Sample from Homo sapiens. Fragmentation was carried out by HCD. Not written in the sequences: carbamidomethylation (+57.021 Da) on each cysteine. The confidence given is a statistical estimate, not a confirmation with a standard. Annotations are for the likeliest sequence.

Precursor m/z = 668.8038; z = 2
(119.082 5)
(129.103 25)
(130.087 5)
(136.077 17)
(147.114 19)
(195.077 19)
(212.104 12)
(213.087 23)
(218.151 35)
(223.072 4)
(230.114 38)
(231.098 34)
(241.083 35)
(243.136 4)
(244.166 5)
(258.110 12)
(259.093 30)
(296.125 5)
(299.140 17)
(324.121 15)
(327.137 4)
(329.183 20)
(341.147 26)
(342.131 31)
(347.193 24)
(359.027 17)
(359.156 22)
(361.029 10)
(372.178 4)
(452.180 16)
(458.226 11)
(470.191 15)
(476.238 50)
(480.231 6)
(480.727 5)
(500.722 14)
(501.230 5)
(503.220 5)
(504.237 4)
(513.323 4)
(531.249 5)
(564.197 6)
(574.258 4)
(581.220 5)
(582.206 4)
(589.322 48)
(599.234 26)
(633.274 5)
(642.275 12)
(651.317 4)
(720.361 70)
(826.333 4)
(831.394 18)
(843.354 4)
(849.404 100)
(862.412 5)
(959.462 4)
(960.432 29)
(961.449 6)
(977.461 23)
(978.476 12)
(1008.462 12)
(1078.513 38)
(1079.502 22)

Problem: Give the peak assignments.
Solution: 147.114 [y1 +K] | 218.151 [y2 +A] | 347.193 [y3 +E] | 476.238 [y4 +E] | 589.322 [y5 +L] | 720.361 [y6 +M] | 849.404 [y7 +E] | 977.461 [y8 +Q] | 1078.513 [y9 +T] | 259.093 [b2 +EE] | 129.103 [y1-H2O] | 130.087 [y1-NH3] | 329.183 [y3-H2O] | 458.226 [y4-H2O] | 831.394 [y7-H2O] | 959.462 [y8-H2O] | 960.432 [y8-NH3] | 480.231 [y8-H2O^2] | 480.727 [y8-NH3^2] | 531.249 [y9-NH3^2] | 241.083 [b2-H2O] | 342.131 [b3-H2O] | 470.191 [b4-H2O] | 599.234 [b5-H2O] | 843.354 [b7-H2O] | 231.098 [a2] | 212.104 [int. TQ-H2O] | 230.114 [int. TQ] | 243.136 [int. LE] | 258.110 [int. QE] | 341.147 [int. ETQ-H2O] | 359.156 [int. ETQ] | 372.178 [int. LEE] | 503.220 [int. EMLE]

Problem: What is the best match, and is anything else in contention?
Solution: EETQEMLEEAK
Confidence: confident, 99%
Competing matches: none

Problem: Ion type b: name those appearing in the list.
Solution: b2.

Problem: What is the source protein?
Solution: Prefoldin subunit 4 (PFDN4, Q9NQP4), residues 81 to 91.

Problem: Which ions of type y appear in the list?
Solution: y1, y2, y3, y4, y5, y6, y7, y8 and y9.